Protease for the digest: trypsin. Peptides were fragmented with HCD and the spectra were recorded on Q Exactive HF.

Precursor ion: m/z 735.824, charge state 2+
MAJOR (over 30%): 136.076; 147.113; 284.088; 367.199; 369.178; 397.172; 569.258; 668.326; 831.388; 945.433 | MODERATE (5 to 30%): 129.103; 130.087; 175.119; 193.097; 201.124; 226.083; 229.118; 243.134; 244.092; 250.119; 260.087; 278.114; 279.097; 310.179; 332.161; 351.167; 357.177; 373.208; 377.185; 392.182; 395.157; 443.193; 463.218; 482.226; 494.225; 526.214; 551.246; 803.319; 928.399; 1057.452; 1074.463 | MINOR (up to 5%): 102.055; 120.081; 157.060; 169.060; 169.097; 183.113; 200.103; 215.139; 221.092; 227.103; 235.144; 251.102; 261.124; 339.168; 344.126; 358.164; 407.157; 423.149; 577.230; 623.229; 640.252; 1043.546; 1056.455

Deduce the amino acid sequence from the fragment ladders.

At charge 2+, a precursor m/z of 735.824 gives a neutral mass of 1469.633 Da.

y series read C-terminus first; origin at water plus a proton (19.018):
y1 147.113: +128.095 = K
y2 310.179: +163.066 = Y
y3 367.199: +57.020 = G
y4 482.226: +115.027 = D
y5 569.258: +87.032 = S
y6 668.326: +99.068 = V
y7 831.388: +163.062 = Y
y8 945.433: +114.045 = N
y9 1074.463: +129.030 = E
Interval from the last y ion to the full peptide (MH+): 396.18 = residues not identified by this step

b series, N-terminal end first, starting from the mass of a proton (1.007):
b(n) 169.060: +168.053 = residues not identified by this step
b(n) 284.088: +115.028 = D
b(n) 397.172: +113.084 = L/I
b(n) 526.214: +129.042 = E
b(n) 640.252: +114.038 = N
b(n) 803.319: +163.067 = Y

The steps fix [gap 168.053]DLENYVSDGYK, where a mass stands for residues that they leave open. Read L as L or I.

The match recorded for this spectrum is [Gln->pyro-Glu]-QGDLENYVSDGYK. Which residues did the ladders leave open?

168.053 Da is [Gln->pyro-Glu]-QG, whose residues add up to 168.053.
Peptide mass: 1469.631 Da (calculated).

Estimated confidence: confident
Peaks accounted for: 102.06 (immonium E), 129.10 (y1-H2O), 130.09 (y1-NH3), 136.08 (immonium Y), 147.11 (y1), 169.06 (b2), 193.10 (internal GY-CO), 201.12 (internal DL-CO), 215.14 (internal LE-CO), 221.09 (internal GY), 226.08 (internal EN-H2O), 229.12 (internal DL), 243.13 (internal LE), 244.09 (internal EN), 250.12 (internal NY-CO), 260.09 (internal SDG), 278.11 (internal NY), 284.09 (b3), 310.18 (y2), 339.17 (internal LEN-H2O), 357.18 (internal LEN), 358.16 (internal DLE), 367.20 (y3), 369.18 (a4), 377.19 (internal NYV), 397.17 (b4), 407.16 (internal ENY), 423.15 (internal SDGY), 482.23 (y4), 526.21 (b5), 551.25 (y5-H2O), 569.26 (y5), 623.23 (b6-NH3), 640.25 (b6), 668.33 (y6), 803.32 (b7), 831.39 (y7), 928.40 (y8-NH3), 945.43 (y8), 1056.46 (y9-H2O), 1057.45 (y9-NH3), 1074.46 (y9)